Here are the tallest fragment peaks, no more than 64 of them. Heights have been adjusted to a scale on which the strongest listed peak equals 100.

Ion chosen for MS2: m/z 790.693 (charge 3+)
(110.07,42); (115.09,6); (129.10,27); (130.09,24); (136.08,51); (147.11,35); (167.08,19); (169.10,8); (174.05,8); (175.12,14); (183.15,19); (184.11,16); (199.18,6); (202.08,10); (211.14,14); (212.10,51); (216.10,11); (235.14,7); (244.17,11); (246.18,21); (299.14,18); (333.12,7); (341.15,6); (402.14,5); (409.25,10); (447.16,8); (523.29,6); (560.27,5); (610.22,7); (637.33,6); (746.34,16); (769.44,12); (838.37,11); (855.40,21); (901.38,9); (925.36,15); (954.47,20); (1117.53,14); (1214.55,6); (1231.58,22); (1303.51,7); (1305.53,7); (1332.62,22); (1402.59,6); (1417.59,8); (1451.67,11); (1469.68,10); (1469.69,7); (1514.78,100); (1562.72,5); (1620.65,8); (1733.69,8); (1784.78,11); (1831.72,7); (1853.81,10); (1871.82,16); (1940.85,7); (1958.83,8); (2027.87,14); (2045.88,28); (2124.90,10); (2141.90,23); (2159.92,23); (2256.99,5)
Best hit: IPNSSSGEEHTNYVW[Dioxidation]NNYVK (strong, 90%)
Formula: C103H148N28O37; Calculated mass: 2369.0560 Da; Bonds covered: 17 of 19; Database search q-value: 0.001; Order not fixed by the main ion series: G7-E9
Fragment matches:
m/z 110.07: imm H
m/z 129.10: y1-H2O
m/z 130.09: y1-NH3
m/z 136.08: imm Y
m/z 147.11: y1
m/z 183.15: a2
m/z 184.11: internal-PN-CO
m/z 202.08: internal-NS
m/z 211.14: b2
m/z 212.10: internal-PN
m/z 216.10: internal-TN
m/z 246.18: y2
m/z 299.14: internal-PNS
m/z 333.12: internal-W[Dioxidation]N
m/z 409.25: y3
m/z 447.16: internal-W[Dioxidation]NN
m/z 523.29: y4
m/z 610.22: internal-W[Dioxidation]NNY
m/z 637.33: y5
m/z 838.37: y6-NH3
m/z 855.40: y6
m/z 901.38: b9
m/z 954.47: y7
m/z 1117.53: y8
m/z 1214.55: y9-NH3
m/z 1231.58: y9
m/z 1332.62: y10
m/z 1451.67: y11-H2O
m/z 1469.68: y11
m/z 1784.78: y14
m/z 1853.81: y15-H2O
m/z 1871.82: y15
m/z 1940.85: y16-H2O
m/z 1958.83: y16
m/z 2027.87: y17-H2O
m/z 2045.88: y17
m/z 2124.90: b18
m/z 2141.90: y18-H2O
m/z 2159.92: y18
m/z 2256.99: y19

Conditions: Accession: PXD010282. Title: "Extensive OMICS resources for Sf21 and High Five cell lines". Species listed for the study: Spodoptera frugiperda and Trichoplusia ni. The sample: strain: Sf21; material: cells; extract: tryptic peptides, high pH reversed-phase prefractionated; method: MaxQuant Andromeda peak list, HCD FTMS. The proteins underwent trypsin digestion. Processing: isotope clusters collapsed and converted to charge 1; other peaks left as measured.